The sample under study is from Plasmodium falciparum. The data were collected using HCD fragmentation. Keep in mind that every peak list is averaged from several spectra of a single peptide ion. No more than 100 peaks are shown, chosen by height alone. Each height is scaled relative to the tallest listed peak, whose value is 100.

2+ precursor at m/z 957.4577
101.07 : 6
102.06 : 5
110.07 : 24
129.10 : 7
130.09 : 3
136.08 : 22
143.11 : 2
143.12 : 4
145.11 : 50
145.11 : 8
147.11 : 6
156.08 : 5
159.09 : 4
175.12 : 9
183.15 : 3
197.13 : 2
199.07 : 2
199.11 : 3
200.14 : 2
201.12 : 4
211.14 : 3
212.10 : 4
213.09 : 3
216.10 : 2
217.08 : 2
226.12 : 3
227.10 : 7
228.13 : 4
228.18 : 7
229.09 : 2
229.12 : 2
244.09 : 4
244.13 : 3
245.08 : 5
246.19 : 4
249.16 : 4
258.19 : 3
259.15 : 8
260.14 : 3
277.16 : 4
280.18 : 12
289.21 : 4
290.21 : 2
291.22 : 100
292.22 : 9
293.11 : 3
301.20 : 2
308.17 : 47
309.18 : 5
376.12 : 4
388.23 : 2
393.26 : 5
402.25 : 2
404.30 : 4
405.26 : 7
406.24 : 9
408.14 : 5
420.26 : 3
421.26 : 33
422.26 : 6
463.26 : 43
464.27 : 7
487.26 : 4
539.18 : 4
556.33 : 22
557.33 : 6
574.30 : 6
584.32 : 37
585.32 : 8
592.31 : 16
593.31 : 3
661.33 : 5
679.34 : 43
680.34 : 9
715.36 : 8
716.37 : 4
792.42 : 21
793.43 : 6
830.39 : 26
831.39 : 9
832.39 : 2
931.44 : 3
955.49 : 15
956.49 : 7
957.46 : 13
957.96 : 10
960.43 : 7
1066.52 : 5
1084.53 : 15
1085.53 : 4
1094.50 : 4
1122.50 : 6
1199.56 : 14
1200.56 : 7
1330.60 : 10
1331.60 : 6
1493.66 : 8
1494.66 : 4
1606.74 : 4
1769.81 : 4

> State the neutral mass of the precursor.
1912.901 Da, found by subtracting 1.00728 from the m/z and multiplying the difference by 2.

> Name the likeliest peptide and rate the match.
1. [+144.1021]-YLYMDEYLSEGDK[+144.1021], 99%

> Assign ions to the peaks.
102.06 Imm-E | 136.08 Imm-Y | 145.11 intact tag | 199.07 internal SE-H2O | 201.12 internal LS | 217.08 internal SE | 245.08 internal DE | 249.16 internal LY-CO | 277.16 internal LY | 280.18 a1 | 291.22 y1 | 292.22 y1 isotope | 293.11 internal EY | 308.17 b1 | 309.18 b1 isotope | 376.12 internal MDE | 388.23 y2-H2O | 393.26 a2 | 406.24 y2 | 408.14 internal DEY | 421.26 b2 | 422.26 b2 isotope | 463.26 y3 | 464.27 y3 isotope | 539.18 internal YMDE | 556.33 a3 | 557.33 a3 isotope | 574.30 y4-H2O | 584.32 b3 | 585.32 b3 isotope | 592.31 y4 | 593.31 y4 isotope | 661.33 y5-H2O | 679.34 y5 | 680.34 y5 isotope | 715.36 b4 | 716.37 b4 isotope | 792.42 y6 | 793.43 y6 isotope | 830.39 b5 | 831.39 b5 isotope | 832.39 b5 2nd isotope | 955.49 y7 | 956.49 y7 isotope | 957.46 precursor++ | 957.96 precursor++ isotope | 1066.52 y8-H2O | 1084.53 y8 | 1085.53 y8 isotope | 1094.50 a7 | 1122.50 b7 | 1199.56 y9 | 1200.56 y9 isotope | 1330.60 y10 | 1331.60 y10 isotope | 1493.66 y11 | 1494.66 y11 isotope | 1606.74 y12

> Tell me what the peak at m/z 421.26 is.
m/z 421.26 represents b2, namely the first 2 residues (YL), charge 1+.

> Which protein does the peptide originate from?
High molecular weight rhoptry protein 2 (RhopH2, C0H571), residues 52 to 64.